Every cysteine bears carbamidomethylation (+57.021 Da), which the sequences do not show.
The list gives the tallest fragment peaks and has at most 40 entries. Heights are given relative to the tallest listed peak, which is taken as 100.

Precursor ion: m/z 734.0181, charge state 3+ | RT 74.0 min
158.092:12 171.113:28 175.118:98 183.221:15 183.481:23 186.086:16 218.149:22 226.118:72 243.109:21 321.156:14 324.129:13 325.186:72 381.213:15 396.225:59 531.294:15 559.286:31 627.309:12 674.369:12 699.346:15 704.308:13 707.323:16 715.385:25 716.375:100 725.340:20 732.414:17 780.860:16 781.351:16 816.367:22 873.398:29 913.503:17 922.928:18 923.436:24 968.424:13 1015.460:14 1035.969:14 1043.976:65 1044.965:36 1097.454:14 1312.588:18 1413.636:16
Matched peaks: 218.149 y2; 381.213 y3; 704.308 y5; 968.424 y7; 1097.454 y8; 1312.588 y10; 1413.636 y11; 707.323 y11^2+; 780.860 y12^2+; 816.367 y13^2+; 873.398 y14^2+; 922.928 y15^2+; 1015.460 y17^2+; 1043.976 y18^2+; 171.113 b2; 243.109 int. GGQ; 923.436 y15^2+ 13C
Proposed peptides: {"IGGQVNAFTSKEYTCYYAK": "99%"}
Elemental formula: C99H146N24O31S
Calculated mass: 2199.0307 Da
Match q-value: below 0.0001
From protein: MlpA (BATR1942_06160, A0ABM5LWN6)
Location: 71-89

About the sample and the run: The sample was obtained from Bacillus atrophaeus ATCC 9372. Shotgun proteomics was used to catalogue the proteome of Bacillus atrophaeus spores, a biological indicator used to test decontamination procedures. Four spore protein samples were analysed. Sample details: strain: ATCC 9372; material: spores; extract: SDS-PAGE single band, trypsin digest. Peptides were produced with trypsin as the protease. Instrument | Q Exactive HF.